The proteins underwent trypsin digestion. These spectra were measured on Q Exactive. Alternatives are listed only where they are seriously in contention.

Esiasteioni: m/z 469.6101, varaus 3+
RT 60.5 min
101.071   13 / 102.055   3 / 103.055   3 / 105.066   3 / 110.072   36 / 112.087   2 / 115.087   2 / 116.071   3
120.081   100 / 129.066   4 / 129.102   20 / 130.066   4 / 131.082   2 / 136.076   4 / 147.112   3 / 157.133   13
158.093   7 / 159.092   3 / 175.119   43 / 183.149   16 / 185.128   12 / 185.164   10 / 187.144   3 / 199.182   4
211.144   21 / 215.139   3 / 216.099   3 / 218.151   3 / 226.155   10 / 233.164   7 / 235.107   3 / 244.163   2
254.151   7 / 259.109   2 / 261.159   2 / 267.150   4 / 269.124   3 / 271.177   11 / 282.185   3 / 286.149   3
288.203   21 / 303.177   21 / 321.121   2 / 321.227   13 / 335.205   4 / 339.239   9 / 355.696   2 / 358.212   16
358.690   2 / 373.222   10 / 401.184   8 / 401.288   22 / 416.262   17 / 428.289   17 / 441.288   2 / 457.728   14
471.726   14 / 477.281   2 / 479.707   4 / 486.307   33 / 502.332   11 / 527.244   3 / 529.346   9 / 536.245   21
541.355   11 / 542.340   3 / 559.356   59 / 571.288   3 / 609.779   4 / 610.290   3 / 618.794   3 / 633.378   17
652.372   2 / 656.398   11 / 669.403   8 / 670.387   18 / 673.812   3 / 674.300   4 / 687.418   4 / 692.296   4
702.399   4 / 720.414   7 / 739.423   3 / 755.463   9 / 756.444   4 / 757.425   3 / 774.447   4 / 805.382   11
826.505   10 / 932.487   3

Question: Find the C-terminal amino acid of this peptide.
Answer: That is arginine (R).

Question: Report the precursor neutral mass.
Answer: From (m/z − 1.00728) × 3 we get 1405.808 Da.

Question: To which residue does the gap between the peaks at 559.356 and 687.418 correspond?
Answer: They sit 128.062 apart, and that matches glutamine (Q) (residue mass 128.059).

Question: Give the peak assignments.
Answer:
mz,ion
175.119,y(1) +R
288.203,y(2) +L
401.288,y(3) +L
502.332,y(4) +T
559.356,y(5) +G
687.418,y(6) +Q
774.447,y(7) +S
226.155,b(2) +KP
339.239,b(3) +L
486.307,b(4) +F
633.378,b(5) +F
720.414,b(6) +S
158.093,y(1)-NH3
271.177,y(2)-NH3
669.403,y(6)-H2O
670.387,y(6)-NH3
335.205,y(6)-H2O++
756.444,y(7)-H2O
757.425,y(7)-NH3
105.066,b(2)-NH3++
321.227,b(3)-H2O
702.399,b(6)-H2O
183.149,int(PL-CO)
187.144,int(TL-CO)
211.144,int(PL)
215.139,int(TL)
216.099,int(SQ)
233.164,int(LF-CO)
235.107,int(FS)
261.159,int(LF)
358.212,int(PLF)
101.071,Q immonium
112.087,R-NH3 immonium
120.081,F immonium

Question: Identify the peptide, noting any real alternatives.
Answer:
#1 KPLFFSQGTLLR (99%)

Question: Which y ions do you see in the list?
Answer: y1, y2, y3, y4, y5, y6 and y7.